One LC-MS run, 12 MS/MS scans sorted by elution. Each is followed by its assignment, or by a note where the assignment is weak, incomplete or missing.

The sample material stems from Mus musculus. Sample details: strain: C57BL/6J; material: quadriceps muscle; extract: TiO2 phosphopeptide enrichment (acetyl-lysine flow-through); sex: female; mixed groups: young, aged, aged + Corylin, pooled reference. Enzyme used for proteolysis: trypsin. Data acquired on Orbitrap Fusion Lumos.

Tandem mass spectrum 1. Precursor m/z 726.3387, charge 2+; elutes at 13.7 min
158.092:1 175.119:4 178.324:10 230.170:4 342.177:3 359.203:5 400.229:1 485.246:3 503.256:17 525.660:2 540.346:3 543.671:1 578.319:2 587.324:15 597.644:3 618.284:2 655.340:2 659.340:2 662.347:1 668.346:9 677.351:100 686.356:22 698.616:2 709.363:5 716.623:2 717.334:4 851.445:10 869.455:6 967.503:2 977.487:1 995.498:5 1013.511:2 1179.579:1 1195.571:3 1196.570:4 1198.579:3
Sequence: no reliable match

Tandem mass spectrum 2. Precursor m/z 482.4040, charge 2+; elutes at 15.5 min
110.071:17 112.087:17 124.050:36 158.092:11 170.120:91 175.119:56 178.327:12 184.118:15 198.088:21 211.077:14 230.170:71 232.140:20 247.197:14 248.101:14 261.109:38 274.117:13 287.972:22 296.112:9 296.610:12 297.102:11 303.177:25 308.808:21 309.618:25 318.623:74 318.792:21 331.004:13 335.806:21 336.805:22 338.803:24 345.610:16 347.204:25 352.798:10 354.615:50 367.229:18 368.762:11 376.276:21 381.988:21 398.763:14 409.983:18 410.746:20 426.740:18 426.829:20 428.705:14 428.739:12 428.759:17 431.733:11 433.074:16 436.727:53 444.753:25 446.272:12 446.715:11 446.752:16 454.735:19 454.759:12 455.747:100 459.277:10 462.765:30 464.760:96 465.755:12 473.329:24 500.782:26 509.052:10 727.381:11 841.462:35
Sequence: no peptide assigned

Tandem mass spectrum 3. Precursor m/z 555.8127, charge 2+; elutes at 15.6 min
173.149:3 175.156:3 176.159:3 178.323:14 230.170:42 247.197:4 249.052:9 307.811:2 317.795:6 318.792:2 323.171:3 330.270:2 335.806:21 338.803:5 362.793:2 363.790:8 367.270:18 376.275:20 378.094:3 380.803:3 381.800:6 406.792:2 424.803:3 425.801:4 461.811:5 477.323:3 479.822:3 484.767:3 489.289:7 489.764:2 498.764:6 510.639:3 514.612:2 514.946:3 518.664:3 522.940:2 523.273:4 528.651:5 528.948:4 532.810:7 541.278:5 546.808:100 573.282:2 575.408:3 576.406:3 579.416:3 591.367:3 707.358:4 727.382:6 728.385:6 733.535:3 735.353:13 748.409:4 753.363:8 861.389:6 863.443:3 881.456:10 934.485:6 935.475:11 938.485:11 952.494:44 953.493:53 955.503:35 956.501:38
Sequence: unidentified

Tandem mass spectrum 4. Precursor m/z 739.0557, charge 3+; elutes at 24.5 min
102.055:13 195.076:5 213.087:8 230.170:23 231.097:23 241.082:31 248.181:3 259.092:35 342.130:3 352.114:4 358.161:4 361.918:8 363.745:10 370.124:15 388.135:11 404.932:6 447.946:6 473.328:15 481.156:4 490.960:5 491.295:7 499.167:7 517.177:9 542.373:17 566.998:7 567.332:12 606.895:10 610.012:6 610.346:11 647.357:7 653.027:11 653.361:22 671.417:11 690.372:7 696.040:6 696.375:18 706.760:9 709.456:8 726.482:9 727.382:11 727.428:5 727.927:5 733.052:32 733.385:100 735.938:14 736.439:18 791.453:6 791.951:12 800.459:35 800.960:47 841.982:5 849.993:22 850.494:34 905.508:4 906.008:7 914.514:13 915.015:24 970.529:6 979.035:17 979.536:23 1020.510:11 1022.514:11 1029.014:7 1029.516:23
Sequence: no peptide assigned

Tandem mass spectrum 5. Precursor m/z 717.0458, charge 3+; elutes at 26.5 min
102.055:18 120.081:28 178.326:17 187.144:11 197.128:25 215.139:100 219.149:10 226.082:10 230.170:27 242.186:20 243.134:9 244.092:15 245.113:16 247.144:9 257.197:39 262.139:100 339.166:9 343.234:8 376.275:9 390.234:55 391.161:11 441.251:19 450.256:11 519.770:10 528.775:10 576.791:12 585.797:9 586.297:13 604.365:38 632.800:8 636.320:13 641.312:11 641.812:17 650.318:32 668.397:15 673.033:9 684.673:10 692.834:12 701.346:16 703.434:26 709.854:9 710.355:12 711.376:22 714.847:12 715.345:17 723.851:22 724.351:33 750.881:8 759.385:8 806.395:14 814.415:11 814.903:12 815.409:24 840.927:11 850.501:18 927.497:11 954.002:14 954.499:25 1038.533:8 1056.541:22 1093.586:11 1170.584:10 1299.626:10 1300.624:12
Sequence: no confident match

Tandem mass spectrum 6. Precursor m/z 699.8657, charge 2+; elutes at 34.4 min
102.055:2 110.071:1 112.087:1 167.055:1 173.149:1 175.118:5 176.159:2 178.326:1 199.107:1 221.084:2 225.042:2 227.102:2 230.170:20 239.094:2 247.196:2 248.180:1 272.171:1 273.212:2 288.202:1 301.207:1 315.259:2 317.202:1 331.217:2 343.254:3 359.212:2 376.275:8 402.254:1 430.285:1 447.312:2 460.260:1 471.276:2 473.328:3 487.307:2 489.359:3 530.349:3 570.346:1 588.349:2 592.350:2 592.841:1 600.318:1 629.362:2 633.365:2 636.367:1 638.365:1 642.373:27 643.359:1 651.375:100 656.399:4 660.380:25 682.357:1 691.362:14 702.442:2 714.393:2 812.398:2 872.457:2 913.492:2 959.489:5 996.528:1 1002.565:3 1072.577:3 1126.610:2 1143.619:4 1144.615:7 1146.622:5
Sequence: unassigned

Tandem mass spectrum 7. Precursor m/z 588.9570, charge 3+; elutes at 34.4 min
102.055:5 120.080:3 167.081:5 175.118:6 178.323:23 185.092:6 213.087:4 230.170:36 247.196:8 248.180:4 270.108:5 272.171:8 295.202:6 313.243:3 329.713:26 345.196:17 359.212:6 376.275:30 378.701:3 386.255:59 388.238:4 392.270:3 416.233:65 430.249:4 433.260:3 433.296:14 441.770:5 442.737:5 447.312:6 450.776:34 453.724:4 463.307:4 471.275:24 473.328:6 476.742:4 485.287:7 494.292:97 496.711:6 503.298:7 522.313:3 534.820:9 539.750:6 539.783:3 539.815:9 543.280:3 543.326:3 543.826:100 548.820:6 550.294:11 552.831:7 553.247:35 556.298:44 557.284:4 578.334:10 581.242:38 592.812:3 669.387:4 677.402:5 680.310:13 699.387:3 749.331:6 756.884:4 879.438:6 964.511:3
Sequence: unknown

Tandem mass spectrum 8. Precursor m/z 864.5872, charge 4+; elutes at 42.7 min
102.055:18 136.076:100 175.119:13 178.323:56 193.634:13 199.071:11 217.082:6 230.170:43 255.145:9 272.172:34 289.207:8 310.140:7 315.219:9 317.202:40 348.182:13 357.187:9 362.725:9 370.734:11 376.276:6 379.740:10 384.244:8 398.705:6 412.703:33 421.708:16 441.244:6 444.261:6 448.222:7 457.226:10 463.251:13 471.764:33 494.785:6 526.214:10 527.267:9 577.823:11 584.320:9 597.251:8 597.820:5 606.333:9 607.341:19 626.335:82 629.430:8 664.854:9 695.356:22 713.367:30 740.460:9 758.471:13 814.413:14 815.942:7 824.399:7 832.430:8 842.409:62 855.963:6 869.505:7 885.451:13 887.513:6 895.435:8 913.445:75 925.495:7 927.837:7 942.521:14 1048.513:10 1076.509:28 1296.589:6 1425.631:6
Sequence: no reliable match

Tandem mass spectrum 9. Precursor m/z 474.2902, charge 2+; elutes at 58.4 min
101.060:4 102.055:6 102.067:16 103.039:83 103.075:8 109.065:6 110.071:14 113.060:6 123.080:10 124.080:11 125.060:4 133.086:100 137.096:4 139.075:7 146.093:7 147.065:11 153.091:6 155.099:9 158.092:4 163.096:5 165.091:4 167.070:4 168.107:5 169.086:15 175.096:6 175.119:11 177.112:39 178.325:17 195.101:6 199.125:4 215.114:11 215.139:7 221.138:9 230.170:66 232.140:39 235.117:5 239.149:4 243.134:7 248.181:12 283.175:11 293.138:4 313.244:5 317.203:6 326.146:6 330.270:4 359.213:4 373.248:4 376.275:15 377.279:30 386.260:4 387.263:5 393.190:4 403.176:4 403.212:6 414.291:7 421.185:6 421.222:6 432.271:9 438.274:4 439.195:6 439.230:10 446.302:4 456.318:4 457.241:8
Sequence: unidentified

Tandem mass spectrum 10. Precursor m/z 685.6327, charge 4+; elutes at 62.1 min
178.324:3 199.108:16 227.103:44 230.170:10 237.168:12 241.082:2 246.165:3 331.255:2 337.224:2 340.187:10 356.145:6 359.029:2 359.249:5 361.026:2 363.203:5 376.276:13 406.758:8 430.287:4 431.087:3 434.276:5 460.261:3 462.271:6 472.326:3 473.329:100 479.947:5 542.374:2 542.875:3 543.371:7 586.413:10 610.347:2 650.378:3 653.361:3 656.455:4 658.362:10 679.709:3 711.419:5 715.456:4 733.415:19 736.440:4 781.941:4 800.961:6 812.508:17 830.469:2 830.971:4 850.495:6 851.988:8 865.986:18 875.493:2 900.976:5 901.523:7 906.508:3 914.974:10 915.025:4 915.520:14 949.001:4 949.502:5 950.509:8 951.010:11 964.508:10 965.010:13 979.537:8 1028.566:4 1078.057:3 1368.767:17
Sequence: not identified

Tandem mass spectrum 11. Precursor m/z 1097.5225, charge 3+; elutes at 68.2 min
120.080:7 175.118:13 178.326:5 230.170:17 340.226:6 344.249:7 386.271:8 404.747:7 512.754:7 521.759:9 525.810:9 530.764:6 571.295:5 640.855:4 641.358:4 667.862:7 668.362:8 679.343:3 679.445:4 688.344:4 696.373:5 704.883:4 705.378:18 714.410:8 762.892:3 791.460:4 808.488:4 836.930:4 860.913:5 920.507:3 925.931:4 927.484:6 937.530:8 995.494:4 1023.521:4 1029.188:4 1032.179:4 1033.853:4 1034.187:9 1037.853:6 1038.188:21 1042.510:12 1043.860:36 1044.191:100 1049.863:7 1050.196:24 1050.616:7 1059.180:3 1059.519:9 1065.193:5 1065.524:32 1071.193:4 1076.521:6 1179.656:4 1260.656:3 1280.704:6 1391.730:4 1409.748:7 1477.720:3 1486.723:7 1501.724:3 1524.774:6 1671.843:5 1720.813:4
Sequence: no reliable match

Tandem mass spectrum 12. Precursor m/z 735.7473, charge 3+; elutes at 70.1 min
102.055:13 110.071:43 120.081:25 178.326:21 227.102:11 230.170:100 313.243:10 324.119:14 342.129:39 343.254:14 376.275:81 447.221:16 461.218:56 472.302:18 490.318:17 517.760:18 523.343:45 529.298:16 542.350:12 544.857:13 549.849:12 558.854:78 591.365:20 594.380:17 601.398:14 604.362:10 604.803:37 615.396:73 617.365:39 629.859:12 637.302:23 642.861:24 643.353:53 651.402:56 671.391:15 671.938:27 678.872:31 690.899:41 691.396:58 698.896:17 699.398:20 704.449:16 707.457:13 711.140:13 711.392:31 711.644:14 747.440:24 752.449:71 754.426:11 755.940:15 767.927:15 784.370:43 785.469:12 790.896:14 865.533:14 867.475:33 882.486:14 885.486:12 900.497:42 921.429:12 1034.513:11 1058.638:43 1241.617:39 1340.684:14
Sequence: (tmt)-EYDFHLLPSGIINTK(tmt)
Conf.: 90%
Modified residues: a TMT 6/10/11-plex tag on the N-terminus and a TMT 6/10/11-plex tag on K15; Backbone bonds with an ion: 8 of 14; Order taken from the database: E1-D3, P8-I11, N13-T14
Peak identities: {"y1": 376.28, "y3": 591.37, "y4": 704.45, "y8": 1058.64, "b3": 637.30, "b4": 784.37, "b5": 921.43, "b5++": 461.22, "b6": 1034.51, "b6++": 517.76, "imm(E)": 102.06, "imm(H)": 110.07, "imm(F)": 120.08, "whole tag": 230.17}